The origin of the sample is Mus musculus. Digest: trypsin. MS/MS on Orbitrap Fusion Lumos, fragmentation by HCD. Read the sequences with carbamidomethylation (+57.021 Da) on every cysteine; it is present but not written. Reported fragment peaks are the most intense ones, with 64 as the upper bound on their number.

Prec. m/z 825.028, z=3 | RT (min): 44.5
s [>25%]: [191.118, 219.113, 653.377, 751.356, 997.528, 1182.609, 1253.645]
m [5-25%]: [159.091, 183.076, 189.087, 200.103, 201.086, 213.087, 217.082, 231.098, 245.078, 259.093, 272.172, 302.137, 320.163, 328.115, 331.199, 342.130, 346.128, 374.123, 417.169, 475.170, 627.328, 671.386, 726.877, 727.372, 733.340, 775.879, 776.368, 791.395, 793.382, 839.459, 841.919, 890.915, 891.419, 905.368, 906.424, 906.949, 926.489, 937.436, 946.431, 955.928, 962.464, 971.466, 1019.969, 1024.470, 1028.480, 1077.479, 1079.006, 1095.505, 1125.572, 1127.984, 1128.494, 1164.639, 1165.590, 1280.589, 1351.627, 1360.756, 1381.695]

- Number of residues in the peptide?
  It has 22 residues.

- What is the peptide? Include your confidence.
  AFTDEETEAQAGQASWPRS[+79.9663]PSK, 0.95

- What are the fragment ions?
  159.091 Imm-W; 189.087 int(TD-CO); 191.118 a2; 200.103 int(AQ); 213.087 int(ET-H2O); 217.082 int(TD); 219.113 b2; 231.098 int(ET); 245.078 int(DE); 259.093 int(EE); 302.137 int(TEA); 320.163 b3; 328.115 int(TDE-H2O); 331.199 y3; 346.128 int(TDE); 374.123 int(DEE); 475.170 int(TDEE); 627.328 y12-H3PO4++; 653.377 y6-H3PO4; 726.877 y14-H3PO4++; 727.372 y14-H3PO4++ M+1; 733.340 y6-H2O; 751.356 y6; 791.395 y15-H3PO4++; 839.459 y7-H3PO4; 841.919 y16-H3PO4++; 890.915 y16++; 891.419 y16++ M+1; 905.368 b8-H2O; 926.489 y8-H3PO4; 937.436 y7; 946.431 y17-H2O++; 997.528 y9-H3PO4; 1024.470 y8; 1028.480 y19-H3PO4++; 1077.479 y19++; 1079.006 y20-H3PO4++; 1095.505 y9; 1127.984 y20++; 1128.494 y20++ M+1; 1182.609 y11-H3PO4; 1253.645 y12-H3PO4; 1280.589 y11; 1351.627 y12

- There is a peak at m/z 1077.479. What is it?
  Assignment for m/z 1077.479: y19++, i.e. the last 19 residues (DEETEAQAGQASWPRSPSK), charge 2+.